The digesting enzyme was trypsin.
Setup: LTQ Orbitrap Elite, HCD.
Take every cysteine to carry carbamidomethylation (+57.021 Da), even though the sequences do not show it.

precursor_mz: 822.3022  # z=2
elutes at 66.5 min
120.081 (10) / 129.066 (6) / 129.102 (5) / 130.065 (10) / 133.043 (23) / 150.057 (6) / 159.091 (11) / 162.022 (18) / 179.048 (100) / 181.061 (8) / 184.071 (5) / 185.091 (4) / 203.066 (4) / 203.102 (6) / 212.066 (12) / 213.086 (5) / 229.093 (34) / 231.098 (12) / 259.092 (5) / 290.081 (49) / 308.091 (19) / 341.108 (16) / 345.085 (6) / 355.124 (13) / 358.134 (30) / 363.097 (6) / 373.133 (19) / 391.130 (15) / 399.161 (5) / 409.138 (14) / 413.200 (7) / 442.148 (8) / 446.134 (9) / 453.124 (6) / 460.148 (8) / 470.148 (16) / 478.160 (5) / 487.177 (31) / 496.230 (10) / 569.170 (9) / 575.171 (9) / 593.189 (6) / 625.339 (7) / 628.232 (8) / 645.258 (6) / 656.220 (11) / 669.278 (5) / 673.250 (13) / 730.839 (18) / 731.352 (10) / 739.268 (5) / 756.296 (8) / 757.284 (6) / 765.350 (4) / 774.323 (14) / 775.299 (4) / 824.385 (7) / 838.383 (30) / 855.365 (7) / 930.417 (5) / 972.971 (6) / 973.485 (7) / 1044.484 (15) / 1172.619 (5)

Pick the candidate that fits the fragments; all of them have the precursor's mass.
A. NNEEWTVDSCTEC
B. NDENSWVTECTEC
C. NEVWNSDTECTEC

A, which is NNEEWTVDSCTEC.

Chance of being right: 0.99
Ion assignments: y1 (179.048) | y2-H2O (290.081) | b2 (229.093) | b4 (487.177) | b3 (358.134) | imm(C(cam)) (133.043) | int(NEE) (373.133) | y2 (308.091) | b3-NH3 (341.108) | b4-NH3 (470.148) | y3-H2O (391.130) | y3 (409.138) | b5 (673.250) | int(NEE-H2O) (355.124) | int(TE) (231.098) | b2-NH3 (212.066) | imm(W) (159.091) | y4 (569.170) | b6-H2O (756.296) | b7-H2O (855.365) | int(DSC) (363.097) | a5 (645.258) | int(TE-CO) (203.102) | int(DSC-H2O) (345.085) | b6-NH3 (757.284) | int(TE-H2O) (213.086) | int(SCTE) (478.160) | int(EE) (259.092) | int(DS) (203.066)